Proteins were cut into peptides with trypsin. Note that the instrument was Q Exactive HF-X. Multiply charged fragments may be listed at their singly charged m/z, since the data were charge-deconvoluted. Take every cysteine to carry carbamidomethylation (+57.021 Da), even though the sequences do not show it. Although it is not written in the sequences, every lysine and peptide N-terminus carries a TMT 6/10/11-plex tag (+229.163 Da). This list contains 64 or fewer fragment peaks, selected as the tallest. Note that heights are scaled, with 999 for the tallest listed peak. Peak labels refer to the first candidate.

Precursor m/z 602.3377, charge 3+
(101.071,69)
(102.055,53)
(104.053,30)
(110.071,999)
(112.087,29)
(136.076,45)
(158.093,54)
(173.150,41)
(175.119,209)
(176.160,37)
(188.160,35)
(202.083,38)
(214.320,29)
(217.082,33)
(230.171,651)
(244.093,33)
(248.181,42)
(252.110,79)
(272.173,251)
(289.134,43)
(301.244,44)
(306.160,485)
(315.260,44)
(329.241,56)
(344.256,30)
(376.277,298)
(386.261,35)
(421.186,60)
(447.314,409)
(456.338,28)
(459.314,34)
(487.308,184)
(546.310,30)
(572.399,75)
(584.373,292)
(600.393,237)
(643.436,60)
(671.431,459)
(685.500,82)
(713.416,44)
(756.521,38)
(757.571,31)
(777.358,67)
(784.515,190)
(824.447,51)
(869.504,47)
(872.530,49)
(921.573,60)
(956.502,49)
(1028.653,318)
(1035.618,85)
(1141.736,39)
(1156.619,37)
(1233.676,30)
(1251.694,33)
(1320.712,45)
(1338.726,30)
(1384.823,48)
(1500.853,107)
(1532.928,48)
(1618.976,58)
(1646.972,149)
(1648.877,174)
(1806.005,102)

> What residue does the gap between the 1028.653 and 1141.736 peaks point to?
Difference 113.083, in line with leucine or isoleucine (L/I) (residue mass 113.084).

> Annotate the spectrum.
[(230.171, "cleaved tag"), (306.160, "y(2)"), (1028.653, "b(6)"), (175.119, "y(1)"), (101.071, "immonium Q"), (777.358, "y(6)"), (421.186, "y(3)"), (329.241, "b(1)"), (158.093, "y(1)-NH3"), (1384.823, "b(9)"), (301.244, "a(1)"), (289.134, "y(2)-NH3"), (1141.736, "b(7)"), (757.571, "a(3)"), (104.053, "immonium M"), (112.087, "immonium R-NH3")]

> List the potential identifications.
VKVGADLQDDMR
How sure: 99%